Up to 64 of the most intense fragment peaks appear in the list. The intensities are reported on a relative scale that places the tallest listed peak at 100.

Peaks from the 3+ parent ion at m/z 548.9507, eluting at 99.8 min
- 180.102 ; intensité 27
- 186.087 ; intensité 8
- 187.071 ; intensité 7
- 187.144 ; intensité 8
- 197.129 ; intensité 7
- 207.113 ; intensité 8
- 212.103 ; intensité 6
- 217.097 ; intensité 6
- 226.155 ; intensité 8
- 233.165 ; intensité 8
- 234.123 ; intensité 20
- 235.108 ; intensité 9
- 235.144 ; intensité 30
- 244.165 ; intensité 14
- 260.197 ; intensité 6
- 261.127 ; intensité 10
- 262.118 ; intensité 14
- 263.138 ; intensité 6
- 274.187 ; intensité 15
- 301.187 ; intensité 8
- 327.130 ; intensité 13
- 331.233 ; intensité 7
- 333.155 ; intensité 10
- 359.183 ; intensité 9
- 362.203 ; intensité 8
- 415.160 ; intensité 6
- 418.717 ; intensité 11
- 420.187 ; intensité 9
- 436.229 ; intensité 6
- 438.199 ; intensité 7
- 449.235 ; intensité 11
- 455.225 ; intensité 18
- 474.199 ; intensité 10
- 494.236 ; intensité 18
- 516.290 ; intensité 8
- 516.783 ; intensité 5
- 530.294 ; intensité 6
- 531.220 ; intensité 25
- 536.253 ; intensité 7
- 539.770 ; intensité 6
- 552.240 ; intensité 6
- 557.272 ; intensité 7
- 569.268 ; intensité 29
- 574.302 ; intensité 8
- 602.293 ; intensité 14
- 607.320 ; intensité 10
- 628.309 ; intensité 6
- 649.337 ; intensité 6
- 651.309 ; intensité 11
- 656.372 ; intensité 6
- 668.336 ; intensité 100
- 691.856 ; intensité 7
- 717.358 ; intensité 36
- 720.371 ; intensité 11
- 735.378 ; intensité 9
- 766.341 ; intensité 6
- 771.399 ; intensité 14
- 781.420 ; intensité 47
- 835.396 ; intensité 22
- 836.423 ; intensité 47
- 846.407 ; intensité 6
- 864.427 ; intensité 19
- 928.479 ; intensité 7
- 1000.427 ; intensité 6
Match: YVKPNDFLVD(-h2o)NGGPK, 90%
Backbone bonds with an ion: 7 of 14
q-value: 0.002
Order not fixed by the main ion series: Y1-V2, K3-D6, D10-G12, P14-K15
Fragment annotation:
- 180.102 ; intensité 27 <n/a>
- 186.087 ; intensité 8 <n/a>
- 187.071 ; intensité 7 <n/a>
- 187.144 ; intensité 8 <n/a>
- 197.129 ; intensité 7 <n/a>
- 207.113 ; intensité 8 <n/a>
- 212.103 ; intensité 6 <int. PN>
- 217.097 ; intensité 6 <n/a>
- 226.155 ; intensité 8 <y2-18>
- 233.165 ; intensité 8 <n/a>
- 234.123 ; intensité 20 <n/a>
- 235.108 ; intensité 9 <n/a>
- 235.144 ; intensité 30 <a2>
- 244.165 ; intensité 14 <y2>
- 260.197 ; intensité 6 <n/a>
- 261.127 ; intensité 10 <n/a>
- 262.118 ; intensité 14 <n/a>
- 263.138 ; intensité 6 <b2>
- 274.187 ; intensité 15 <n/a>
- 301.187 ; intensité 8 <y3>
- 327.130 ; intensité 13 <int. PND>
- 331.233 ; intensité 7 <n/a>
- 333.155 ; intensité 10 <n/a>
- 359.183 ; intensité 9 <b6(2+)>
- 362.203 ; intensité 8 <n/a>
- 415.160 ; intensité 6 <n/a>
- 418.717 ; intensité 11 <n/a>
- 420.187 ; intensité 9 <n/a>
- 436.229 ; intensité 6 <n/a>
- 438.199 ; intensité 7 <n/a>
- 449.235 ; intensité 11 <n/a>
- 455.225 ; intensité 18 <y5-17>
- 474.199 ; intensité 10 <int. PNDF>
- 494.236 ; intensité 18 <n/a>
- 516.290 ; intensité 8 <n/a>
- 516.783 ; intensité 5 <n/a>
- 530.294 ; intensité 6 <n/a>
- 531.220 ; intensité 25 <n/a>
- 536.253 ; intensité 7 <n/a>
- 539.770 ; intensité 6 <n/a>
- 552.240 ; intensité 6 <y6-17>
- 557.272 ; intensité 7 <n/a>
- 569.268 ; intensité 29 <y6>
- 574.302 ; intensité 8 <n/a>
- 602.293 ; intensité 14 <n/a>
- 607.320 ; intensité 10 <n/a>
- 628.309 ; intensité 6 <n/a>
- 649.337 ; intensité 6 <n/a>
- 651.309 ; intensité 11 <y7-17>
- 656.372 ; intensité 6 <n/a>
- 668.336 ; intensité 100 <y7>
- 691.856 ; intensité 7 <y13(2+)>
- 717.358 ; intensité 36 <b6>
- 720.371 ; intensité 11 <n/a>
- 735.378 ; intensité 9 <n/a>
- 766.341 ; intensité 6 <n/a>
- 771.399 ; intensité 14 <n/a>
- 781.420 ; intensité 47 <y8>
- 835.396 ; intensité 22 <n/a>
- 836.423 ; intensité 47 <n/a>
- 846.407 ; intensité 6 <b7-18>
- 864.427 ; intensité 19 <b7>
- 928.479 ; intensité 7 <n/a>
- 1000.427 ; intensité 6 <n/a>

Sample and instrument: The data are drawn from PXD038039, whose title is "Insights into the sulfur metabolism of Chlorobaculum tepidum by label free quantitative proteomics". Sample organism: Chlorobaculum tepidum TLS. Sample conditions: material: whole cell lysate; time: 40 hours post incubation. The peptides result from digestion with trypsin. Note that fragmentation was by HCD.